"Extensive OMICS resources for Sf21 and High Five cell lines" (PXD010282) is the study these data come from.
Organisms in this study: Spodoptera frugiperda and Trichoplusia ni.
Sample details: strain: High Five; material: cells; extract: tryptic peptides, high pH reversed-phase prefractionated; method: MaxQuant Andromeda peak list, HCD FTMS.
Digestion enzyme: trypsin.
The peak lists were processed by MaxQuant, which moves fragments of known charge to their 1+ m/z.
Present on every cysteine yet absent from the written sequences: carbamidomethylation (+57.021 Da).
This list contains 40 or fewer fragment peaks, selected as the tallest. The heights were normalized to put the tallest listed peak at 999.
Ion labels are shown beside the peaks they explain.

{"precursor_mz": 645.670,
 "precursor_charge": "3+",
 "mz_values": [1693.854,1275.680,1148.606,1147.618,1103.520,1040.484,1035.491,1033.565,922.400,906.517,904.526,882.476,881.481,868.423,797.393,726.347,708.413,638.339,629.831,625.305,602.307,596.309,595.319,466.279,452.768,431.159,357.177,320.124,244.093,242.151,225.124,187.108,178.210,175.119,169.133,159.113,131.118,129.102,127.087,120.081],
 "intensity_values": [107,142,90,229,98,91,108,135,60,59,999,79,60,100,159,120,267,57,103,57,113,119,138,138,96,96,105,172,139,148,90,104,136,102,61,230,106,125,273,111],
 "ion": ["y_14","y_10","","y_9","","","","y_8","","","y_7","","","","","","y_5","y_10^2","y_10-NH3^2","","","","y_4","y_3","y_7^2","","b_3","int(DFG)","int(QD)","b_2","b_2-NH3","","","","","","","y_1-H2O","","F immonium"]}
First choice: IQDFGVQNEPVLEYRK
Reliability: 99%
Molecular formula: C87H135N23O27 | Calculated monoisotopic mass: 1933.9898 Da | Protein match: Multifunctional fusion protein (LOC113493698, A0A7E5VGP8) | Residues: 28-43 | Organism: Trichoplusia ni | Neutral mass: 1933.988 Da | Residues the ladder does not order: I1-Q2, F4-V6, P10-V11, Y14-K16